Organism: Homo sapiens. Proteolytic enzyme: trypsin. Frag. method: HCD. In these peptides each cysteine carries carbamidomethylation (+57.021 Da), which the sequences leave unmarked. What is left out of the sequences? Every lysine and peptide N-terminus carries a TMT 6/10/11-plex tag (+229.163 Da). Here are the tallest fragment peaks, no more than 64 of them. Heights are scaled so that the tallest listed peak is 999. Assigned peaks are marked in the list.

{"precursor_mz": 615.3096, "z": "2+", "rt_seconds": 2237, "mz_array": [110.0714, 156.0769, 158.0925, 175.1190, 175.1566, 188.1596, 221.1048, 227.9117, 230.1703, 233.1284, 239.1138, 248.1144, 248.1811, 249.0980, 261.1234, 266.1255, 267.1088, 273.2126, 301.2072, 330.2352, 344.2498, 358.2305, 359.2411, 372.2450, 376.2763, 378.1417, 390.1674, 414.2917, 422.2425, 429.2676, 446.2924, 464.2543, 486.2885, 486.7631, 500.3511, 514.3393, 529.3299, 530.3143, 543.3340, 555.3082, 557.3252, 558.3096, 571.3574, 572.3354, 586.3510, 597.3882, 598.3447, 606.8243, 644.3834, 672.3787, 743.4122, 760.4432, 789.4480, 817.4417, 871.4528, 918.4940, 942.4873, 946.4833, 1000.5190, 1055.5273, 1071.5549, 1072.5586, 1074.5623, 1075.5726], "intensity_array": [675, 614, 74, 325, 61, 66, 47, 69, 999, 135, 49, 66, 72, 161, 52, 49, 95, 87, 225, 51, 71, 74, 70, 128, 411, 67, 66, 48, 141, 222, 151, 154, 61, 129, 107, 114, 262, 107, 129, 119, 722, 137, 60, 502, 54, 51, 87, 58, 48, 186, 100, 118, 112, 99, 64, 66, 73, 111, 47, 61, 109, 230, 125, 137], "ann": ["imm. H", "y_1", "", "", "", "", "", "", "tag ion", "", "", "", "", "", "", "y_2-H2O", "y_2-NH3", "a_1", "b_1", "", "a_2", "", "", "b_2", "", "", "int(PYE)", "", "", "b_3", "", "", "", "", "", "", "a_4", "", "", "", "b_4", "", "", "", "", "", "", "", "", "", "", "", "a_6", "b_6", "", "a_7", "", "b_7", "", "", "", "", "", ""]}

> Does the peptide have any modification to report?
No, none to report.

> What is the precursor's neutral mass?
The expression (m/z − 1.00728) × 2 evaluates to 1228.605 Da.

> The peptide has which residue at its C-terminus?
Histidine [H].

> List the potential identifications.
AAGQPYEQH
Estimated probability: 0.99

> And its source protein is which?
Cyclin-G-associated kinase (GAK, O14976), residues 1279 to 1287.

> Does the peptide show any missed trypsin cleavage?
Missed cleavages: none.

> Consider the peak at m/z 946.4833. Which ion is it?
The ion b_7 gives the peak at m/z 946.4833; it corresponds to the first 7 residues (AAGQPYE), charge 1+.

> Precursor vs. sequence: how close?
The calculated m/z comes out at 615.3092, for an error of +0.6 ppm.